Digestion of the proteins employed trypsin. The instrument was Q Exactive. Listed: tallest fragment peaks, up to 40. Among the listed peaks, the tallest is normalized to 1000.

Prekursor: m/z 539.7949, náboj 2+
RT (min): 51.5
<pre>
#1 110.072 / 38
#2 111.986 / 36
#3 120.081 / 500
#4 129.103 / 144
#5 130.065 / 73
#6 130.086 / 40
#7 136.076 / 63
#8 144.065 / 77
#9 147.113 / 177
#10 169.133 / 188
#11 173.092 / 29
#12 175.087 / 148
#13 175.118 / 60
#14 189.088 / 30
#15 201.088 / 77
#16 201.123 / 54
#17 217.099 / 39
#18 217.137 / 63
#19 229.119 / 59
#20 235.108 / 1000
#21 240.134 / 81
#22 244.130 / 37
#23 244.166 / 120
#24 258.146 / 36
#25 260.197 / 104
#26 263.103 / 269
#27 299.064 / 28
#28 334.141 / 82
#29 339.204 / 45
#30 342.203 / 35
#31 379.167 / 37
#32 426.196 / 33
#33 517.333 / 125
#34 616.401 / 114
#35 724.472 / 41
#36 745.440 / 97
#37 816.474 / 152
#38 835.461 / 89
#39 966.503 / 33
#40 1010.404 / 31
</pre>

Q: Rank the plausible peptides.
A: DFAEVGSIIK
Match confidence: near certain

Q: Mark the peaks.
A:
imm(F): 120.081
y1-H2O: 129.103
y1-NH3: 130.086
y1: 147.113
internal AE-CO: 173.092
internal AE: 201.088
internal SI: 201.123
internal EV: 229.119
a2: 235.108
internal GSI-H2O: 240.134
internal VGS: 244.130
internal GSI: 258.146
y2: 260.197
b2: 263.103
b3: 334.141
y5: 517.333
y6: 616.401
y7: 745.440
y8: 816.474